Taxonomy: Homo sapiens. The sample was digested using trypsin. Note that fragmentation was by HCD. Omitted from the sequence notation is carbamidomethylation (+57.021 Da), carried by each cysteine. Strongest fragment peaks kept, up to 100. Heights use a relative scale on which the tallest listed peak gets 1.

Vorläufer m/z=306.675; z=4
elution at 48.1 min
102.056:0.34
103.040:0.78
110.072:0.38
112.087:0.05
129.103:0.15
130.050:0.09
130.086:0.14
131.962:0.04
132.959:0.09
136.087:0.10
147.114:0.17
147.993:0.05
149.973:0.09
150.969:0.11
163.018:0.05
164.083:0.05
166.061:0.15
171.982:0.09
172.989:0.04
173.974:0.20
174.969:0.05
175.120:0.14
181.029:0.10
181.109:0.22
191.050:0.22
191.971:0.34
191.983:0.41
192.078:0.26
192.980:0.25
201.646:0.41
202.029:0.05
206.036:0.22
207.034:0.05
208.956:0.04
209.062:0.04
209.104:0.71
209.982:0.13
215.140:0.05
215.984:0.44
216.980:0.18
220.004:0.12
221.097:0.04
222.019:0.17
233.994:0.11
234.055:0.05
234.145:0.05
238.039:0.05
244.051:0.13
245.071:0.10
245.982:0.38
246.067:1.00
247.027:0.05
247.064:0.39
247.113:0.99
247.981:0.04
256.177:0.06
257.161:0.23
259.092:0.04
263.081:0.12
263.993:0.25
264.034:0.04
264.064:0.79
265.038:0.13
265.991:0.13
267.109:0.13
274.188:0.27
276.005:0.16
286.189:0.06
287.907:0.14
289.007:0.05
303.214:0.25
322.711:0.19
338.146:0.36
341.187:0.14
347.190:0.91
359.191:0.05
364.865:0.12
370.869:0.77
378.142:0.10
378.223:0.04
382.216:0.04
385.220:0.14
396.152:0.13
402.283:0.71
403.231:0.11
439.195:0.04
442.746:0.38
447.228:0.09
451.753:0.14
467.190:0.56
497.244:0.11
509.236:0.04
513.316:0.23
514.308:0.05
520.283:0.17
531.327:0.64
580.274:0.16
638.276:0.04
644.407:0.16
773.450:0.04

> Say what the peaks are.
{"102.056": "imm(E)", "110.072": "imm(H)", "112.087": "imm(R-NH3)", "129.103": "y1-H2O", "130.086": "y1-NH3", "147.114": "y1", "201.646": "y3^2", "257.161": "y4-H2O^2", "286.189": "y2-NH3", "303.214": "y2", "322.711": "y5^2", "338.146": "int AHE", "347.190": "y8^3", "370.869": "y9^3", "378.142": "int HEE-H2O", "378.223": "y6-H2O^2", "385.220": "int EVR", "396.152": "int HEE", "402.283": "y3", "442.746": "y7-H2O^2", "451.753": "y7^2", "467.190": "int AHEE", "509.236": "int HEEL", "513.316": "y4-H2O", "520.283": "y8^2", "531.327": "y4", "580.274": "b5", "644.407": "y5", "773.450": "y6"}

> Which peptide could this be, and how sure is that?
LAHEELEVRK [firm, 99%]

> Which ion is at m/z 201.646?
What appears at m/z 201.646 is y3^2, namely the last 3 residues (VRK), charge 2+.

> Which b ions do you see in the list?
b5.